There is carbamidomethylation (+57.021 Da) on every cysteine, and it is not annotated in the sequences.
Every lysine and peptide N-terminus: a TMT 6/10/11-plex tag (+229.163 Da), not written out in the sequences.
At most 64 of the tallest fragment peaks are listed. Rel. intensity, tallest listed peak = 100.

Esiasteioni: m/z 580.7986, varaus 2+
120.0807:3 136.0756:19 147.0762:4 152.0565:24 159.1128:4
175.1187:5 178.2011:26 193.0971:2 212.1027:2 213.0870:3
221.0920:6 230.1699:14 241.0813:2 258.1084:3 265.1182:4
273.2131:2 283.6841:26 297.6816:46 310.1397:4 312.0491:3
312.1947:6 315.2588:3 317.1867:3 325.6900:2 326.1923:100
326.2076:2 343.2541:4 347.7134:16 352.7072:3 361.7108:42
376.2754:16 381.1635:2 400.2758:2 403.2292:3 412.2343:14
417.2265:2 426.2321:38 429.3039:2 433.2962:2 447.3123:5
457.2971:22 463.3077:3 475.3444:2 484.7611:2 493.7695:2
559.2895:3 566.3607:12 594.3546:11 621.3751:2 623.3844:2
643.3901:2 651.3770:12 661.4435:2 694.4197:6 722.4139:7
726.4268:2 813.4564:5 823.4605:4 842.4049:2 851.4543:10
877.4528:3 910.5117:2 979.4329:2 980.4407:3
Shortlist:
* IGGHGAEYGA (high, 99%)
Modifications: only the fixed ones; Calculated monoisotopic mass: 1159.5825 Da; Precursor mass error: +0.1 ppm; Share of listed intensity explained: 57%; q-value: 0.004; Precursor neutral mass: 1159.583 Da
Matched peaks:
  147.0762 y2
  310.1397 y3
  381.1635 y8++
  343.2541 b1
  400.2758 b2
  457.2971 b3
  594.3546 b4
  651.3770 b5
  326.1923 b5++
  722.4139 b6
  361.7108 b6++
  851.4543 b7
  426.2321 b7++
  317.1867 b5-H2O++
  352.7072 b6-H2O++
  417.2265 b7-H2O++
  315.2588 a1
  429.3039 a3
  566.3607 a4
  623.3844 a5
  694.4197 a6
  823.4605 a7
  193.0971 int(YG-CO)
  221.0920 int(YG)
  258.1084 int(GAE)
  136.0756 imm(Y)
  230.1699 cleaved tag

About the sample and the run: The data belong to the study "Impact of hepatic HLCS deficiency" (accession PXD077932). Derived from Mus musculus. The sample: run type: fraction series; material: liver; genotype: Hlcs floxed; time: 24 h fasted; tmt mix: eGFP-injected control and iCre-injected Hlcs liver knockout; fraction: 19. Protease used: trypsin. The mass spectrometer used was Orbitrap Fusion Lumos, with HCD as the fragmentation method.